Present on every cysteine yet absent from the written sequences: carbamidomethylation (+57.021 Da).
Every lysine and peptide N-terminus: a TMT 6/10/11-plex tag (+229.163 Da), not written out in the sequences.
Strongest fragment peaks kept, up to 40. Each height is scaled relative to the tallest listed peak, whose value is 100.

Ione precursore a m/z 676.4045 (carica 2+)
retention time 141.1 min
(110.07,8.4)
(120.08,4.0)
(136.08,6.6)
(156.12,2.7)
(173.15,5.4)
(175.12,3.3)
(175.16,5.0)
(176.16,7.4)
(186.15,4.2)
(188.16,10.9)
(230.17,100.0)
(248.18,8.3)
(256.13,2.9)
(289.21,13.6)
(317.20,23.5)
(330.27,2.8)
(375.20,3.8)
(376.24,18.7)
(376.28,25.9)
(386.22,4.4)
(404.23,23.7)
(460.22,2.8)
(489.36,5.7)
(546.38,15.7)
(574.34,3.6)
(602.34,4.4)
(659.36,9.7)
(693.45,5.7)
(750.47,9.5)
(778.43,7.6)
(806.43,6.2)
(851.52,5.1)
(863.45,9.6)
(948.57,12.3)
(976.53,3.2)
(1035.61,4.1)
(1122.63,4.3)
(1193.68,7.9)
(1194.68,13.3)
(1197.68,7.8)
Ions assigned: tag ion 230.17; y1 376.28; b2 404.23; b1 317.20; a2 376.24; y3 546.38; a1 289.21; y7 948.57; b5 659.36; b7 863.45; y5 750.47; a6 778.43; b6 806.43; y2 489.36; y4 693.45; y6 851.52; b2-H2O 386.22; b4 602.34; y8 1035.61; imm. F 120.08; GFGI internal 375.20; a4 574.34; b8 976.53; PTG internal 256.13; PTGFG internal 460.22
Peptide matches:
#1 SSPTGFGIK [confident]
Formula: C56[13C]8H104N12[15N]2O17
Backbone bonds with an ion: 8 of 8
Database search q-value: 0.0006
Organism: Mus musculus

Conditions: Species of origin: Mus musculus. Sample details: strain: C3H/10T1/2; material: cell lysate; extract: 4xS1m aptamer RNA pulldown, RNase A eluate. Protease for the digest: trypsin. Spectra were recorded on LTQ Orbitrap Elite using HCD fragmentation.